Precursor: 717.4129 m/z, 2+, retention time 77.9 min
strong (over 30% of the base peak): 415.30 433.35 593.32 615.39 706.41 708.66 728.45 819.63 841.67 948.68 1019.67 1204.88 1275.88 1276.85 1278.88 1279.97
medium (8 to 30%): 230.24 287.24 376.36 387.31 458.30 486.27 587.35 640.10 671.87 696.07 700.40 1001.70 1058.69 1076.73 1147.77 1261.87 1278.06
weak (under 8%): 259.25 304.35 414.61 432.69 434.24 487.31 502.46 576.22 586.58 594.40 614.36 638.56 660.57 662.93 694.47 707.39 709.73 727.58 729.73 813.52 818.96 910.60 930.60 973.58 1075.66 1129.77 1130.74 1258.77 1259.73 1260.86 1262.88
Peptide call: [+229.1629]-GQAELLC[+57.0215]GK[+229.1629]
Confidence: 99%
Runners-up: none found
Mods: a TMT 6/10/11-plex tag on the N-terminus, carbamidomethylation on C7 and a TMT 6/10/11-plex tag on K9 | Elemental formula: C56[13C]8H110N14[15N]2O18S | Error: -0.1 ppm | Matched intensity: 64% | Precursor neutral mass: 1432.811 Da | Residues the ladder does not order: none
Peak annotations:
b4 615.39
y3 593.32
y5 819.63
b6 841.67
y4 706.41
prec-H2O++ 708.66
b5 728.45
y7 1019.67
y2 433.35
y6 948.68
b2 415.30
b7 or y7-H2O 1001.70
b3 486.27
a4 587.35
y1 376.36
a2 387.31
b1 287.24
a3 458.30
a5 700.40
b8 1058.69
y8 1147.77
a7 973.58
y6-H2O 930.60
a6 813.52
y3 M+1 594.40
y8-NH3 1130.74
b3 M+1 487.31
a1 259.25
y8-H2O 1129.77
y3-NH3 576.22
y4 M+1 707.39
y2 M+1 434.24

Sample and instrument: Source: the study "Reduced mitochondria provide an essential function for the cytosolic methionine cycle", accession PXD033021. Source organism: Paratrimastix pyriformis. Sample conditions: material: cells; tmt channels: differential centrifugation subcellular fractions (LOPIT). Protein cleavage by trypsin. Instrument: Orbitrap Fusion (fragmentation by CID). The fragment scans are low resolution (about ±0.5 m/z).